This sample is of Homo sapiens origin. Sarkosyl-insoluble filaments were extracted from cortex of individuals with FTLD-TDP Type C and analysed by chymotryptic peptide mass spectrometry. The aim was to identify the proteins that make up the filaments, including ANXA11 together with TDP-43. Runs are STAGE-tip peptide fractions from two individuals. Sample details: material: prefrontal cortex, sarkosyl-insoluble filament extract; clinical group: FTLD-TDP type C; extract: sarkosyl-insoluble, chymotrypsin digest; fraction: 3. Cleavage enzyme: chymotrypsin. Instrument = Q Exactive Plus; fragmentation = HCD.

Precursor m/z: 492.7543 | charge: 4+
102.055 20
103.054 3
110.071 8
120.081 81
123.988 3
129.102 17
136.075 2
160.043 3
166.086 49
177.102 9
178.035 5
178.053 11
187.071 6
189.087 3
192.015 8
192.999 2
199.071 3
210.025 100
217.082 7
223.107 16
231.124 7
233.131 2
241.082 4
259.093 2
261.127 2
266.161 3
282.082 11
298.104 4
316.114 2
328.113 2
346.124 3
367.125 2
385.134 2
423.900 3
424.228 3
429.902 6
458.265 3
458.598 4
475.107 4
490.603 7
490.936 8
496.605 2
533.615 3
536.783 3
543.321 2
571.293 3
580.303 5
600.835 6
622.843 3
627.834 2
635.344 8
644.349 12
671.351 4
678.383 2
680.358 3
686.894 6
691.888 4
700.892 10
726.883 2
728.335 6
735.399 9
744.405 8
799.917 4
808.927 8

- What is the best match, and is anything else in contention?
  KHSNIVRLHDSISEEGF
Match confidence: 0.99

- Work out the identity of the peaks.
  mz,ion
102.055,immonium E
110.071,immonium H
120.081,immonium F
166.086,y1
177.102,b3++
187.071,int(EG)
189.087,int(SE-CO)
199.071,int(SE-H2O)
217.082,int(SE)
223.107,y2
241.082,int(EE-H2O)
259.093,int(EE)
266.161,b2
298.104,int(EEG-H2O)
316.114,int(EEG)
328.113,int(SEE-H2O)
346.124,int(SEE)
429.902,b11+++
496.605,b13+++
543.321,b9++
600.835,b10++
635.344,b11-H2O++
644.349,b11++
691.888,b12-H2O++
700.892,b12++
735.399,b13-H2O++
744.405,b13++
799.917,b14-H2O++
808.927,b14++

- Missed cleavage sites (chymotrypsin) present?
  The peptide has 1, after L8.

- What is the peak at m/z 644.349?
  It is b11++ at m/z 644.349: the first 11 residues (KHSNIVRLHDS), charge 2+.